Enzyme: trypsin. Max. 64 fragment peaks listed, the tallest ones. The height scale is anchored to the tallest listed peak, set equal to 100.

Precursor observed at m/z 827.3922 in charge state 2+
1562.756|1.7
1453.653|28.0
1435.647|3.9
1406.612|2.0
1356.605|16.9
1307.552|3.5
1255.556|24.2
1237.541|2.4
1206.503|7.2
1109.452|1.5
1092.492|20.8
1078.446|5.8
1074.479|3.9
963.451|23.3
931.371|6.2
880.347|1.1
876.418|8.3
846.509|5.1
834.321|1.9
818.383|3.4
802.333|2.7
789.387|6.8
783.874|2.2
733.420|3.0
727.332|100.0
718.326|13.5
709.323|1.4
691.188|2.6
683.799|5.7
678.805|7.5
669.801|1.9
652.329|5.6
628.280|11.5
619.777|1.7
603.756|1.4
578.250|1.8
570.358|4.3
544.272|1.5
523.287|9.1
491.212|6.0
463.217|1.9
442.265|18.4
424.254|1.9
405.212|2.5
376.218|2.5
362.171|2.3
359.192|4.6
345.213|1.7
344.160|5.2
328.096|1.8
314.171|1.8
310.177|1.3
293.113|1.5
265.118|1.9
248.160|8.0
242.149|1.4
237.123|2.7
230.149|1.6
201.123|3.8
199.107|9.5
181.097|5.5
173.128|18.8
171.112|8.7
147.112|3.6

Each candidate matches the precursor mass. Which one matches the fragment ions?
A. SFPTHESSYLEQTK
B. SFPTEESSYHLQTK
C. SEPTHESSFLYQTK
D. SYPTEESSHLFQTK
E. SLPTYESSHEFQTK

Answer: E (SLPTYESSHEFQTK).

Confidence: 0.99
Peaks accounted for:
147.11  y1
171.11  PT-CO internal
173.13  a2
181.10  PT-H2O internal
199.11  PT internal
201.12  b2
230.15  y2-H2O
237.12  TY-CO internal
248.16  y2
265.12  TY internal
293.11  YE internal
344.16  PTY-H2O internal
359.19  y3-NH3
362.17  PTY internal
376.22  y3
491.21  PTYE internal
523.29  y4
544.27  b5-H2O
628.28  y10 2+
652.33  y5
669.80  y11-H2O 2+
678.81  y11 2+
718.33  y12-H2O 2+
727.33  y12 2+
783.87  y13 2+
789.39  y6
818.38  prec-H2O 2+
876.42  y7
963.45  y8
1074.48  y9-H2O
1092.49  y9
1237.54  y10-H2O
1255.56  y10
1356.61  y11
1406.61  b12
1435.65  y12-H2O
1453.65  y12